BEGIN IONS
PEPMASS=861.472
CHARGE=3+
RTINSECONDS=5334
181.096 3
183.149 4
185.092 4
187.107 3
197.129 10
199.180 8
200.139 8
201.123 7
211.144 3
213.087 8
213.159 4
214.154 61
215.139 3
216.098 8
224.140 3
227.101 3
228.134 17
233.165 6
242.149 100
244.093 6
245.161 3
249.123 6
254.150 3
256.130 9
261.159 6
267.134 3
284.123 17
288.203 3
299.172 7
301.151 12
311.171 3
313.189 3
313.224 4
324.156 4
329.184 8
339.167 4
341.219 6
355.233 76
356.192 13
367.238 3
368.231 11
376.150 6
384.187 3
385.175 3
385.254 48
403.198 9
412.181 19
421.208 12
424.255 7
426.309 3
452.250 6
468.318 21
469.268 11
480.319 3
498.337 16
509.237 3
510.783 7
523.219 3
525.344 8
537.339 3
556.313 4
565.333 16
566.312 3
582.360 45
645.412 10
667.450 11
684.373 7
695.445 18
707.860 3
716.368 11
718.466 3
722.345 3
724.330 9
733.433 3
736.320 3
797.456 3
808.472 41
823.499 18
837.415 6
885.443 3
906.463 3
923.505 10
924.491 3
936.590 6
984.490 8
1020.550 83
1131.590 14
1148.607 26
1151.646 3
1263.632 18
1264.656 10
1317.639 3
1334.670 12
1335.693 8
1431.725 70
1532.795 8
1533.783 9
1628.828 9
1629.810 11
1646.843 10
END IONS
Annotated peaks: [(183.149, "int. LP-CO"), (185.092, "int. PD-CO"), (200.139, "int. IN-CO"), (211.144, "int. LP"), (213.087, "int. PD"), (214.154, "a2"), (216.098, "int. NT"), (224.140, "b2-H2O"), (228.134, "int. IN"), (233.165, "int. FL-CO"), (242.149, "b2"), (244.093, "int. DQ"), (261.159, "int. FL"), (284.123, "int. PAD"), (288.203, "y2"), (299.172, "int. GIQ"), (311.171, "int. INT-H2O"), (329.184, "int. INT"), (341.219, "int. LLGG"), (355.233, "b3"), (356.192, "int. QIN"), (368.231, "y3-NH3"), (376.150, "int. PDY"), (384.187, "int. NTPA"), (385.254, "y3"), (412.181, "int. PADQ"), (468.318, "b4"), (498.337, "y4"), (509.237, "int. PADQP"), (510.783, "y8^2"), (523.219, "int. PDYF"), (525.344, "b5"), (582.360, "b6"), (645.412, "y5"), (667.450, "a7"), (695.445, "b7"), (707.860, "y12-NH3^2"), (716.368, "y12^2"), (808.472, "y6"), (823.499, "b8"), (906.463, "y7-NH3"), (923.505, "y7"), (936.590, "b9"), (1020.550, "y8"), (1131.590, "y9-NH3"), (1148.607, "y9"), (1263.632, "y10"), (1317.639, "y11-NH3"), (1334.670, "y11"), (1431.725, "y12"), (1532.795, "y13"), (1628.828, "y14-H2O"), (1629.810, "y14-NH3"), (1646.843, "y14")]
Peptide matches:
  (cam)-IALLGGIQINTPADQPDYFLPLR	0.75
Precursor neutral mass: 2581.394 Da

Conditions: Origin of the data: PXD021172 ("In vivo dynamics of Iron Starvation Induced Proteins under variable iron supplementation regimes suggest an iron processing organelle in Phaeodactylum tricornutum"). Sample source (organism): Phaeodactylum tricornutum. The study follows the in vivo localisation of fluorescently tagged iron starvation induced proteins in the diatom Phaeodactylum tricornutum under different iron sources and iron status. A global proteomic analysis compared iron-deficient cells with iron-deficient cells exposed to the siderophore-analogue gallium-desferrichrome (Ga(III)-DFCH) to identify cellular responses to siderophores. Experimental condition: material: cells. Enzymatic digestion was performed using trypsin. Which instrument? Q Exactive Plus.